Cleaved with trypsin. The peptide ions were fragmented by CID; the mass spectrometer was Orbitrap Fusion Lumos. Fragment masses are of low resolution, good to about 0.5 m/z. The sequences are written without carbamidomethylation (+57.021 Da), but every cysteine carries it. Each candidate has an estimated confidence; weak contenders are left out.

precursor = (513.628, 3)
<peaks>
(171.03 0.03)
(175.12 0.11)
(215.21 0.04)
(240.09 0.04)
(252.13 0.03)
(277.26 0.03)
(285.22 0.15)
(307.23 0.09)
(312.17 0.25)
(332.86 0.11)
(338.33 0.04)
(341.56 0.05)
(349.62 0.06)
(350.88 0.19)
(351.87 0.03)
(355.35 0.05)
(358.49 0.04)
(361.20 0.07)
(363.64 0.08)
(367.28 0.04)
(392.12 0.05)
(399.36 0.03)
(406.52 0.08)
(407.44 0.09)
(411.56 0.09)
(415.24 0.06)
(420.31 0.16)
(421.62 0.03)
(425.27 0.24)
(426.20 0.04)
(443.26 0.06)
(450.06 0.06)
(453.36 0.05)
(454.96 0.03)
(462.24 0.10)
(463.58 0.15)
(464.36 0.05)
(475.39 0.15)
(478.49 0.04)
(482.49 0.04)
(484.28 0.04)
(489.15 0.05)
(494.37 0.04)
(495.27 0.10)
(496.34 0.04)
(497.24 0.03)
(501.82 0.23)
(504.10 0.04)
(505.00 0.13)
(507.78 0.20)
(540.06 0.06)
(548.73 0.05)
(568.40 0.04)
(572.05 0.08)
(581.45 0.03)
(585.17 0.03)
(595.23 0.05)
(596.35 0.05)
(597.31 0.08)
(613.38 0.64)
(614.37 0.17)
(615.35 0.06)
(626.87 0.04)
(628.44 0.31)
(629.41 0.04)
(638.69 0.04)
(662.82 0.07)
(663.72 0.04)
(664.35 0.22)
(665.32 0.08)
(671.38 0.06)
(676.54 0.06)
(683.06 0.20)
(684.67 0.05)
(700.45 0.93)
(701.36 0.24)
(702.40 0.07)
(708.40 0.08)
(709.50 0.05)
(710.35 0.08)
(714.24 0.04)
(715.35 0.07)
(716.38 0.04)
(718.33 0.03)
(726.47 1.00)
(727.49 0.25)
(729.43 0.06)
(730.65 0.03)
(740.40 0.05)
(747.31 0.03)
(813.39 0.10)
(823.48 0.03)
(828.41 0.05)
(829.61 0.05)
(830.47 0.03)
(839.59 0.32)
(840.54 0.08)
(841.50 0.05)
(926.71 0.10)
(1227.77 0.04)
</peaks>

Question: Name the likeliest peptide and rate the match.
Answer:
1) DRIVELLSTSLHR (prob. 0.99)

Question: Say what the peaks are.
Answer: [(175.12, "y1"), (312.17, "y2"), (425.27, "y3"), (700.45, "y6"), (350.88, "y6^2"), (813.39, "y7"), (407.44, "y7^2"), (475.39, "y12^3"), (484.28, "b4"), (726.47, "b6"), (363.64, "b6^2"), (839.59, "b7"), (420.31, "b7^2"), (1227.77, "b11"), (683.06, "b12^2"), (494.37, "y4-H2O"), (495.27, "y4-NH3"), (367.28, "b3-H2O"), (307.23, "b5^2 or y5^2"), (463.58, "y8^2 or b8^2"), (613.38, "y5 or b5"), (926.71, "y8 or b8"), (507.78, "p-H2O^3"), (426.20, "y3 13C"), (496.34, "y4-NH3 13C"), (701.36, "y6 13C"), (727.49, "b6 13C"), (840.54, "b7 13C")]

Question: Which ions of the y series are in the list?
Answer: y1, y2, y3, y6, y7 and y12.